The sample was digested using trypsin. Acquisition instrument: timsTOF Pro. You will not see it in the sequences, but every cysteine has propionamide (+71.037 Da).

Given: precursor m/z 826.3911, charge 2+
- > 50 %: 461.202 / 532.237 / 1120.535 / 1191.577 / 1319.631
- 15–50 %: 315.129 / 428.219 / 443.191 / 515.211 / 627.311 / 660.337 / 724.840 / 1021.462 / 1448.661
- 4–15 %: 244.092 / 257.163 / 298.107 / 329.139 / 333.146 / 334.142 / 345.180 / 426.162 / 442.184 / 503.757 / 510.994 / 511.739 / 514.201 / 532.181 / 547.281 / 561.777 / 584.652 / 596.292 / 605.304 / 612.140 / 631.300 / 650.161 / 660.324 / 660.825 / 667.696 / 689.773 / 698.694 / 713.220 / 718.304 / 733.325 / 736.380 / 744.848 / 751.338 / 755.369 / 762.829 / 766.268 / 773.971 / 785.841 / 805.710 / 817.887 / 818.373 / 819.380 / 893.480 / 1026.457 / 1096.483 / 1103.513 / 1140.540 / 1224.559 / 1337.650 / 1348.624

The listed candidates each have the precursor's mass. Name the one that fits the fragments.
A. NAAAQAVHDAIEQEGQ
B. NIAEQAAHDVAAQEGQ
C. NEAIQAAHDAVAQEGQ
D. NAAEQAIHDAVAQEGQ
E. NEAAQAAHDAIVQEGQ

Answer: C
Tally of matched b and y ions: 9 for A, 14 for B, 19 for C, 12 for D and 11 for E.

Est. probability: 99%
Assigned peaks:
244.092 b2
298.107 b3-NH3
315.129 b3
333.146 y3
428.219 b4
443.191 y4-H2O
461.202 y4
515.211 y5-NH3
532.237 y5
596.292 b12²⁺
627.311 b6
631.300 y6
660.324 b13²⁺
660.825 b13²⁺ M+1
724.840 b14²⁺
744.848 b15-NH3²⁺
817.887 precursor-NH3²⁺
818.373 b8-NH3
1021.462 b10
1096.483 y11
1103.513 b11-NH3
1120.535 b11
1191.577 b12
1224.559 y12
1319.631 b13
1337.650 y13
1448.661 b14